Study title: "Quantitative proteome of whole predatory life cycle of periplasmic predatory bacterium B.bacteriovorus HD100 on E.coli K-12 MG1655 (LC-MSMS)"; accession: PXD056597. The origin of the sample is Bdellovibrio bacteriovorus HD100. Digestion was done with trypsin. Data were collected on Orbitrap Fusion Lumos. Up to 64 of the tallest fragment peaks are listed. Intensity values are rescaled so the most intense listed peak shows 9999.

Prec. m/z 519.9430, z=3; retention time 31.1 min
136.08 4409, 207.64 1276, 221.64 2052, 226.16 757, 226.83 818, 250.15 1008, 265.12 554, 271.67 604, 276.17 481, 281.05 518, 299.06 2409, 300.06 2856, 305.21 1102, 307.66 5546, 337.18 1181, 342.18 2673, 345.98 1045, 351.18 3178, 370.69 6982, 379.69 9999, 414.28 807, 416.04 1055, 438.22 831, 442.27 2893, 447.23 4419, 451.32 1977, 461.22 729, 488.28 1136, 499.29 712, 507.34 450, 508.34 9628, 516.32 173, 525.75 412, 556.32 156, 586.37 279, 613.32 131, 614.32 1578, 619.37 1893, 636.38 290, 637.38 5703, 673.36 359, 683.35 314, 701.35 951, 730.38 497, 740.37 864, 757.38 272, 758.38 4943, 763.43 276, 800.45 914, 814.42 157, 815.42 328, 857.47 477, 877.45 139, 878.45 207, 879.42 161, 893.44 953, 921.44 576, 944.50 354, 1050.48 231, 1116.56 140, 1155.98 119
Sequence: (tmtpro)-HGDSGYEGK(tmtpro)
Probability correct: 0.99
Calculated monoisotopic mass: 1556.8080 Da
Error: -0.5 ppm
Explained intensity: 77%
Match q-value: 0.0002
From protein: PhoD-like phosphatase metallophosphatase domain-containing protein (Bd2384, Q6MKK4)
Protein positions: 142-150
Taxon: Bdellovibrio bacteriovorus
Observed mass: 1556.807 Da
Residues whose order the peaks leave open: none
Fragment annotation:
- 451.32: y1 +K(tmtpro)
- 226.16: y1++
- 508.34: y2 +G
- 637.38: y3 +E
- 800.45: y4 +Y
- 857.47: y5 +G
- 944.50: y6 +S
- 442.27: b1 +(tmtpro)-H
- 221.64: b1++
- 499.29: b2 +G
- 250.15: b2++
- 614.32: b3 +D
- 307.66: b3++
- 701.35: b4 +S
- 351.18: b4++
- 758.38: b5 +G
- 379.69: b5++
- 921.44: b6 +Y
- 461.22: b6++
- 1050.48: b7 +E
- 525.75: b7++
- 619.37: y3-H2O
- 683.35: b4-H2O
- 342.18: b4-H2O++
- 740.37: b5-H2O
- 370.69: b5-H2O++
- 414.28: a1
- 673.36: a4
- 730.38: a5
- 893.44: a6
- 136.08: immonium Y
- 305.21: cleaved tag